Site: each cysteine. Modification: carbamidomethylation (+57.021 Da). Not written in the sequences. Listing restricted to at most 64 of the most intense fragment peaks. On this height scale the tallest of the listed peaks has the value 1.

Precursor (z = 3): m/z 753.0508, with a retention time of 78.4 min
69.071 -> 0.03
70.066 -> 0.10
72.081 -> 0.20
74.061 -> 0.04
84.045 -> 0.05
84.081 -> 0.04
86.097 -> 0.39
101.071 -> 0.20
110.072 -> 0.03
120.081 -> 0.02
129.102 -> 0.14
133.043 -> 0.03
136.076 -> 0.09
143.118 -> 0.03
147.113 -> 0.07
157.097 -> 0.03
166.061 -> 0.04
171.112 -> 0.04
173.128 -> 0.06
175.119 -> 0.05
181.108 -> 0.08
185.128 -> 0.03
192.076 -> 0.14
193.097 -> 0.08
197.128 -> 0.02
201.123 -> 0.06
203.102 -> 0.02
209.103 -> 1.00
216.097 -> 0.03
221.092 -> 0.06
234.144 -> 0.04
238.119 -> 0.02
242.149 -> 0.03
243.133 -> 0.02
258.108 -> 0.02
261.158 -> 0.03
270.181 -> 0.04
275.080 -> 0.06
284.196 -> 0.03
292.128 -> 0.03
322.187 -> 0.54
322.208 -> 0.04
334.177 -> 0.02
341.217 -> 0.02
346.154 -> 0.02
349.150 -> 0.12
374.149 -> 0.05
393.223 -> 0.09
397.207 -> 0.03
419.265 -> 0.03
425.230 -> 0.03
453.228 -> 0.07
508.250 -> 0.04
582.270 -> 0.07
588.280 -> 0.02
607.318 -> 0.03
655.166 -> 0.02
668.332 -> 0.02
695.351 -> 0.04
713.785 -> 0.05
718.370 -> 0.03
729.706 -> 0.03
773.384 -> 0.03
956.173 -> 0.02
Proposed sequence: AHLMEIQVNGGSVADKVDFAR
Conf.: high, 99%
Mods: none
Calculated monoisotopic mass: 2256.1321 Da
Mass error: -0.7 ppm
Share of listed intensity explained: 64%
Bond coverage: 10 of 20
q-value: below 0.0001
Protein: Large subunit ribosomal protein L3 (CNAG_01884, J9VXE8)
Location: 177-197
Taxon: Cryptococcus neoformans
Identified fragments: 72.081 [Imm-V] | 84.045 [Imm-E-H2O] | 84.081 [Imm-K-NH3] | 86.097 [Imm-L/I] | 101.071 [Imm-Q] | 110.072 [Imm-H] | 120.081 [Imm-F] | 143.118 [internal VA-CO] | 171.112 [internal VA] | 175.119 [y1] | 181.108 [a2] | 209.103 [b2] | 242.149 [internal IQ] | 243.133 [internal EI] | 322.187 [b3] | 341.217 [internal IQV] | 393.223 [y3] | 425.230 [a4] | 453.228 [b4] | 508.250 [y4] | 582.270 [b5] | 607.318 [y5] | 668.332 [y13(2+)] | 695.351 [b6] | 773.384 [y15-NH3(2+)]

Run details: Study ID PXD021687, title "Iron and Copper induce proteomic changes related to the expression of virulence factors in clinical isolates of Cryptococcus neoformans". The sample under study is from Cryptococcus neoformans VNI. Conditions of this sample: strain: clinical isolate 2807 (VNI); material: cytoplasmic protein extract of yeast cells; medium: minimal medium. Cleavage enzyme: trypsin. Data acquired on Q Exactive HF.